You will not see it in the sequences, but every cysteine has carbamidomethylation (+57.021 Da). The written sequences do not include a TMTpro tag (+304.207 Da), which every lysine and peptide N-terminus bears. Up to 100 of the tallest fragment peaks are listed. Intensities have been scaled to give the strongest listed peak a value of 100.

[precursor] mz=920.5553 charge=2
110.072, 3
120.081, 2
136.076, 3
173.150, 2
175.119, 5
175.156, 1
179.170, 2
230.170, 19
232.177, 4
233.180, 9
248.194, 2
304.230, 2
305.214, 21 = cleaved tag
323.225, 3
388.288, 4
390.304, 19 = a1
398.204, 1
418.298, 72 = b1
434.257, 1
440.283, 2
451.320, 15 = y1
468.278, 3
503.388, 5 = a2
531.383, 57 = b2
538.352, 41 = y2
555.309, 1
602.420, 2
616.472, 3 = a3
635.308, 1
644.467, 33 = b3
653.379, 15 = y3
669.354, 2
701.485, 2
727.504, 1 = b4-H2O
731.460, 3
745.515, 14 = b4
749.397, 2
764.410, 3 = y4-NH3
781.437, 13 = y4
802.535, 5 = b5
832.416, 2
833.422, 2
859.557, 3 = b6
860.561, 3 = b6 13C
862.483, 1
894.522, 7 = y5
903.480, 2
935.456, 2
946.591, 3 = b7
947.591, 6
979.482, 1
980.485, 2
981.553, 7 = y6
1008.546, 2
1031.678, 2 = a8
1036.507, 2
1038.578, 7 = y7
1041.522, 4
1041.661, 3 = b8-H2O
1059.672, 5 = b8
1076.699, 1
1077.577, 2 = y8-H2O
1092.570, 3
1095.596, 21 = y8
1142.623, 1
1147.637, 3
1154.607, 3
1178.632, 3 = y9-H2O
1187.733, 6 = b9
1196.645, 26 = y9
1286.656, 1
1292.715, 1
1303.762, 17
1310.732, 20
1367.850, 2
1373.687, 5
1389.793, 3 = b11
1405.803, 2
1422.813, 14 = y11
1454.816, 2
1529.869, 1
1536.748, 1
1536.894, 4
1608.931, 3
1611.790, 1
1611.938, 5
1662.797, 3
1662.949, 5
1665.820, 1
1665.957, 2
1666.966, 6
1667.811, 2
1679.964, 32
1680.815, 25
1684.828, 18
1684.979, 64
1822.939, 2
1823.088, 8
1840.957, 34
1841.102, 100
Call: LIITGGSLQDSK
Confidence in the match: 0.99
Modifications: only the fixed ones
Formula: C69[13C]14H144N16[15N]4O25
Calculated mass: 1839.0963 Da
Error: -0.1 ppm
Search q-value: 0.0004
Source protein: Deoxyribonuclease TATDN1 (TATDN1, A0A9F2WA51)
Location: 47-58
Protein's organism: Python bivittatus
Residues the ladder does not order: none

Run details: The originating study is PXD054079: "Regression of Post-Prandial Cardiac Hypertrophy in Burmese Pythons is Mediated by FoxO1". This sample is of Python bivittatus origin. The sample: material: heart ventricle tissue; mixed: pooled feeding timepoints (TMT multiplex). Proteins were proteolysed with trypsin. The instrument in this experiment was Q Exactive HF-X. Multiply charged fragments may be listed at their singly charged m/z, since the data were charge-deconvoluted.